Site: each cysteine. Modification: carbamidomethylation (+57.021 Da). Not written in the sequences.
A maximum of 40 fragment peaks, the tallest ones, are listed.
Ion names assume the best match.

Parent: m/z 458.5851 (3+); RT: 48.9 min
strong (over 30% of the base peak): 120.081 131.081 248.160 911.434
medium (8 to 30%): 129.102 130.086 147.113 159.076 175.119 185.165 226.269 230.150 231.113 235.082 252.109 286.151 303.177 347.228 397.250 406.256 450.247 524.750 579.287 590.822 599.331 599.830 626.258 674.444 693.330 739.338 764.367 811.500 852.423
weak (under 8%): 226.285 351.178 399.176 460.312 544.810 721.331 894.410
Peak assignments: 120.081 (imm(F)) | 129.102 (y1-H2O) | 130.086 (y1-NH3) | 131.081 (a2) | 147.113 (y1) | 159.076 (b2) | 230.150 (y2-H2O) | 248.160 (y2) | 347.228 (y3) | 397.250 (y7-H2O++) | 406.256 (y7++) | 460.312 (y4) | 599.331 (y10-H2O++) | 599.830 (y10-NH3++) | 674.444 (y6) | 811.500 (y7)
Ranked matches:
* SAQFEHTLIVTK - 0.99
Chemical formula: C62H100N16O19; Monoisotopic mass: 1372.7351 Da; Mass error: -1.2 ppm; Explained intensity: 53%; Cleavages seen: 7 of 11; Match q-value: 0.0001; From protein: Methionine aminopeptidase (CHLRE_06g279750v5, A8J1Z0); Location: 349-360; Organism: Chlamydomonas reinhardtii; Order not fixed by the main ion series: S1-A2, Q3-E5, T7-L8

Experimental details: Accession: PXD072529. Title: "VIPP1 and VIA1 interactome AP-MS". Species listed for the study: Synechocystis sp. PCC 6803 and Chlamydomonas reinhardtii. Sample conditions: extract: co-immunoprecipitation eluate, in-gel trypsin digest. The enzyme used for digestion was trypsin. Fragmentation by HCD.